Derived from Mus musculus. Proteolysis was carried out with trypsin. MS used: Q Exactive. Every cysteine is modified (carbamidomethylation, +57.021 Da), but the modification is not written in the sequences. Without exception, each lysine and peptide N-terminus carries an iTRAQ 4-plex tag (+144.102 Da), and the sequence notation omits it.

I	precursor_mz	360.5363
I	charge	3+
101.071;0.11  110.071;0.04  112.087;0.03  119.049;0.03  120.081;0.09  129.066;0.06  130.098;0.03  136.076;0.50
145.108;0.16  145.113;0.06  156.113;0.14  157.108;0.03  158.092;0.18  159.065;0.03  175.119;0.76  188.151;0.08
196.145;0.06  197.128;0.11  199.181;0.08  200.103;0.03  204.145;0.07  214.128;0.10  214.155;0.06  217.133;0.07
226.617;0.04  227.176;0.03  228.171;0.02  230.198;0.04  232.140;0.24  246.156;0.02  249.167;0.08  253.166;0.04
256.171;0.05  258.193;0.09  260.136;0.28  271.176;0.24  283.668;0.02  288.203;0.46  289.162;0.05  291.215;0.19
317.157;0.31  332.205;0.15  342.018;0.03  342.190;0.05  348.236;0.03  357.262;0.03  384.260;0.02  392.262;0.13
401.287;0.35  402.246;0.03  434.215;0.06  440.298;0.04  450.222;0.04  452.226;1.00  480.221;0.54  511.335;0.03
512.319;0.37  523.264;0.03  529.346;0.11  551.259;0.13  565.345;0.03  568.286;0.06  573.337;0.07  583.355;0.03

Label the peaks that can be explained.
175.119 (y1 +R), 288.203 (y2 +L), 401.287 (y3 +I), 529.346 (y4 +Q), 260.136 (b1 +D), 317.157 (b2 +G), 480.221 (b3 +Y), 551.259 (b4 +A), 157.108 (y1-H2O), 158.092 (y1-NH3), 271.176 (y2-NH3), 384.260 (y3-NH3), 511.335 (y4-H2O), 512.319 (y4-NH3), 583.355 (y5-NH3), 232.140 (a1), 289.162 (a2), 452.226 (a3), 523.264 (a4), 199.181 (int IL-CO), 200.103 (int AQ), 227.176 (int IL), 101.071 (Imm-Q), 112.087 (Imm-R-NH3), 136.076 (Imm-Y), 145.108 (tag ion)

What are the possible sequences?
DGYAQILR
Match confidence: very high

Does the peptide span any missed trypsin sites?
Missed cleavages: none.

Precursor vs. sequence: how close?
That is an error of -2.1 ppm, since the calculated m/z is 360.5370.

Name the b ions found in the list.
b1, b2, b3 and b4.

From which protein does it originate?
Aconitate hydratase, mitochondrial (Aco2, Q99KI0), residues 430 to 437.